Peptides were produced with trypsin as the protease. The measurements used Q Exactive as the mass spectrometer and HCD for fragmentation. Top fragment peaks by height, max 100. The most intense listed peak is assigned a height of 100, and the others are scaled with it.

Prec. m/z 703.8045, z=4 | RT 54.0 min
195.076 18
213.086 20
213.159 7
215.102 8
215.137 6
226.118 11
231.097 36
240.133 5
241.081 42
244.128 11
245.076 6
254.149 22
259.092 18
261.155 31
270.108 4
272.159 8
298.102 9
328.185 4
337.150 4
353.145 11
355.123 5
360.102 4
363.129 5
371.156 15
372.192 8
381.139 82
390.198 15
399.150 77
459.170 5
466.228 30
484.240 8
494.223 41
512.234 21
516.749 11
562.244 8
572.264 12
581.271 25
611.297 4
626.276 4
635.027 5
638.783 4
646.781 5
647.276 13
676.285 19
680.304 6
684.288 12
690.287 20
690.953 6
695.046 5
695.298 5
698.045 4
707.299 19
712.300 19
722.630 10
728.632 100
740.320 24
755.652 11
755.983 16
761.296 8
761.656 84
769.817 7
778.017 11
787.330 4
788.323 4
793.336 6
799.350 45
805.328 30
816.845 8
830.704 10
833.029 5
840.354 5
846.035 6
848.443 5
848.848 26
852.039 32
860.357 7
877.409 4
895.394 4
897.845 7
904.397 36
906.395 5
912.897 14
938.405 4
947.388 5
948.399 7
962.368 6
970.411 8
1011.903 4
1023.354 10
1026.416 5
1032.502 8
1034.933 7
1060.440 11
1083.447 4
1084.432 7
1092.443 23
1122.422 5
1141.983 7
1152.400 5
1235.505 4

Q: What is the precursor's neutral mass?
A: A neutral mass of 2811.189 Da follows from (m/z − 1.00728) × 4.

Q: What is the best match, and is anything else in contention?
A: EEGTLVDEDKGTDM[Oxidation]DEKVENGDENK
Posterior probability: 0.99

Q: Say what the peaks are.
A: 213.159 LV internal; 215.102 VD internal; 215.137 TL internal; 231.097 a2; 241.081 b2-H2O; 244.128 y2-NH3; 245.076 DE internal; 254.149 GTL-H2O internal; 259.092 b2; 261.155 y2; 272.159 GTL internal; 298.102 b3-H2O; 328.185 LVD internal; 360.102 DED internal; 390.198 y3; 399.150 b4-H2O; 459.170 VDED internal; 512.234 b5-H2O; 516.749 y9++; 562.244 y5; 572.264 y10-H2O++; 581.271 y10++; 611.297 b6-H2O; 638.783 y11++; 647.276 y17+++; 676.285 y6; 680.304 y12-CH4SO++; 690.287 y18+++; 695.298 b13++; 712.300 y12++; 728.632 y19+++; 761.296 y13-NH3++; 761.656 y20+++; 769.817 y13++; 799.350 y21+++; 805.328 y7; 816.845 y15-CH4SO++; 833.029 y22+++; 848.848 y15++; 852.039 y23+++; 904.397 y8; 912.897 y16++; 938.405 y17-CH4SO++; 970.411 y17++; 1026.416 y18-NH3++; 1032.502 y9; 1034.933 y18++; 1060.440 b19-NH3++; 1083.447 y19-H2O++; 1092.443 y19++; 1141.983 y20++

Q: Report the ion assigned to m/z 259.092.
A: The identity of the m/z 259.092 peak is b2: the first 2 residues (EE), charge 1+.